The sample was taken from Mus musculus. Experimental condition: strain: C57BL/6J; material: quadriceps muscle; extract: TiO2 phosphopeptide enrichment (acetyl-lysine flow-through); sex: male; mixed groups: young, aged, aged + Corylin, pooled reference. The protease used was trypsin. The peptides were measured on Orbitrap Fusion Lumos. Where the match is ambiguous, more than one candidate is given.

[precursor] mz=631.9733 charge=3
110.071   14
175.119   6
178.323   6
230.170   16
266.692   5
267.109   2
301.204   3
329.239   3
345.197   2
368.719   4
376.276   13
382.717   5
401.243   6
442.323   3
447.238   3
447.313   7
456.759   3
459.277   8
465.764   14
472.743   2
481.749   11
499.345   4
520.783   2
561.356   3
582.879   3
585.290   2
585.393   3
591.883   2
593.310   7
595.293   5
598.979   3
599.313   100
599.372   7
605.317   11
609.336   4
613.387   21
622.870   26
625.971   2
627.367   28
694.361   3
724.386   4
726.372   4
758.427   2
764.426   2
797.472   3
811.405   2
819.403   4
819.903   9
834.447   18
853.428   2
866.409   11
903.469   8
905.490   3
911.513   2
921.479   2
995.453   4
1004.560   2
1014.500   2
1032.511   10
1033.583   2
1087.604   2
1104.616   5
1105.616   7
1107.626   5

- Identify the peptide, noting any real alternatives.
  [TMT6plex]-AGTPAHES[Phospho]PQSSIFR, 0.99

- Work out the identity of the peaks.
  - 110.071: Imm-H
- 175.119: y1
- 230.170: whole tag
- 267.109: internal HE
- 301.204: b1
- 382.717: b6 2+
- 447.238: b7 2+
- 459.277: b3
- 481.749: b8-H3PO4 2+
- 585.290: y10-H3PO4 2+
- 599.313: precursor-H3PO4 3+
- 599.372: a5
- 609.336: y5
- 625.971: precursor-H2O 3+
- 627.367: b5
- 764.426: b6
- 811.405: b14-H3PO4 2+
- 834.447: y7
- 903.469: y8-H3PO4
- 1032.511: y9-H3PO4

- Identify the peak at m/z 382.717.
  Assignment for m/z 382.717: b6 2+, i.e. the first 6 residues (AGTPAH), charge 2+.